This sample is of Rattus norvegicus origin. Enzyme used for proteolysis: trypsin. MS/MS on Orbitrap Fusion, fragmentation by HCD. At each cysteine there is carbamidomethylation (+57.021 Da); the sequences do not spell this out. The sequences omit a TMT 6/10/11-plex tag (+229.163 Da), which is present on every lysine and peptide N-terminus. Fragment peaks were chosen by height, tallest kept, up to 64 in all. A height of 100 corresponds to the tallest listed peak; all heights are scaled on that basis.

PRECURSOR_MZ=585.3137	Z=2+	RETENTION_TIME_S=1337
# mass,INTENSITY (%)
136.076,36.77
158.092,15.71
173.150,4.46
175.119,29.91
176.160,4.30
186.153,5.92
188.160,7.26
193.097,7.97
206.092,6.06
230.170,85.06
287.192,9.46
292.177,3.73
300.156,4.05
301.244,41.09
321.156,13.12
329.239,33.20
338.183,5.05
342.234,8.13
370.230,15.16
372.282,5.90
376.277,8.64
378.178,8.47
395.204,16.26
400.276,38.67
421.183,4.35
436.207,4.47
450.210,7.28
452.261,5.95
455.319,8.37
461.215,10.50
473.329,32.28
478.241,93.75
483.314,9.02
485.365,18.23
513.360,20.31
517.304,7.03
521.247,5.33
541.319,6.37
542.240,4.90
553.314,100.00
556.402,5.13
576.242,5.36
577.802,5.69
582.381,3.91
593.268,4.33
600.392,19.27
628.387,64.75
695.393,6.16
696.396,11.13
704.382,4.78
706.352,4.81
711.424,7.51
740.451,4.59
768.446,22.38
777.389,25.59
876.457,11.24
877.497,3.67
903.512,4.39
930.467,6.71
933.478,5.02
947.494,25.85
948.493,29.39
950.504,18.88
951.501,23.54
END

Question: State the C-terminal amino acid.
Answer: Arginine (R)

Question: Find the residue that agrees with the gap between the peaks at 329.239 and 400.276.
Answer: Here the gap is 71.037, a match for alanine (A) with its residue mass of 71.037.

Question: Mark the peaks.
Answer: 175.119 (y1), 338.183 (y2), 395.204 (y3), 542.240 (y4), 329.239 (b1), 400.276 (b2), 513.360 (b3), 628.387 (b4), 158.092 (y1-NH3), 321.156 (y2-NH3), 378.178 (y3-NH3), 478.241 (y4-CH4SO), 593.268 (y5-CH4SO), 706.352 (y6-CH4SO), 777.389 (y7-CH4SO), 711.424 (b5-CH4SO), 768.446 (b6-CH4SO), 301.244 (a1), 372.282 (a2), 485.365 (a3), 600.392 (a4), 553.314 (precursor-CH4SO++), 300.156 (internal AID), 136.076 (Y immonium), 230.170 (cleaved tag)

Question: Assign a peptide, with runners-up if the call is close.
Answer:
#1 VAIDM[+15.9949]GYR: secure

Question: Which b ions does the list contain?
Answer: b1, b2, b3 and b4.

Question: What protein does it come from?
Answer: Aldo-keto reductase family 1 member B1 (Akr1b1, P07943), residues 34 to 41 (shared; other genes: 2).